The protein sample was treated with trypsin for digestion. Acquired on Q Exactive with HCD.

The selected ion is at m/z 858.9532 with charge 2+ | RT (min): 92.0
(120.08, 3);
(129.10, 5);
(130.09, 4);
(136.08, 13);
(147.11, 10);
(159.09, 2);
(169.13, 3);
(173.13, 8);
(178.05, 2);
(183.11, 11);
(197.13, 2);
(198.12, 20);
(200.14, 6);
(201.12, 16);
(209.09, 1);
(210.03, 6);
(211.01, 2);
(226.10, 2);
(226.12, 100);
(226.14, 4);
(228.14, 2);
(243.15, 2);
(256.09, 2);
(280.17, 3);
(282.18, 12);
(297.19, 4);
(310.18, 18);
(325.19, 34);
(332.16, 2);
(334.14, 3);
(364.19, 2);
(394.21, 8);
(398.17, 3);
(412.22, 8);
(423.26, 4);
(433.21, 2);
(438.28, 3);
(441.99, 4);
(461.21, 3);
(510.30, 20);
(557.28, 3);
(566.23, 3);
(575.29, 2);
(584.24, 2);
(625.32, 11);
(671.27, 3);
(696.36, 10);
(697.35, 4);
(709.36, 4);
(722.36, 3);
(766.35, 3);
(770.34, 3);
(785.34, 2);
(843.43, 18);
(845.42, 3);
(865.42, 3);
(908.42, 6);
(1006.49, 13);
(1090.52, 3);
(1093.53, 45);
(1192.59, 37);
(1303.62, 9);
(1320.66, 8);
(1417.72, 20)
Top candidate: LSVPQVSYFADSLYK
ID confidence: very high, 99%
Modifications: none
Elemental formula: C81H121N17O24
Monoisotopic mass: 1715.8770 Da
Mass error: +8.6 ppm
Backbone bonds with an ion: 13 of 14
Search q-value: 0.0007
Order not fixed by the main ion series: L1-S2
Peak labels: {"147.11": "y1", "310.18": "y2", "423.26": "y3", "510.30": "y4", "625.32": "y5", "696.36": "y6", "843.43": "y7", "1006.49": "y8", "1093.53": "y9", "1192.59": "y10", "1320.66": "y11", "1417.72": "y12", "709.36": "y12^2+", "201.12": "b2", "129.10": "y1-18", "130.09": "y1-17", "1303.62": "y11-17", "183.11": "b2-18", "282.18": "b3-18", "173.13": "a2", "169.13": "VP-28 internal", "197.13": "VP internal", "198.12": "PQ-28 internal", "200.14": "QV-28 internal", "226.12": "PQ internal", "228.14": "QV internal", "325.19": "VPQ internal", "334.14": "FAD internal", "364.19": "SLY internal", "398.17": "SYF internal", "412.22": "SVPQ internal", "575.29": "PQVSY internal", "120.08": "imm(F)", "136.08": "imm(Y)"}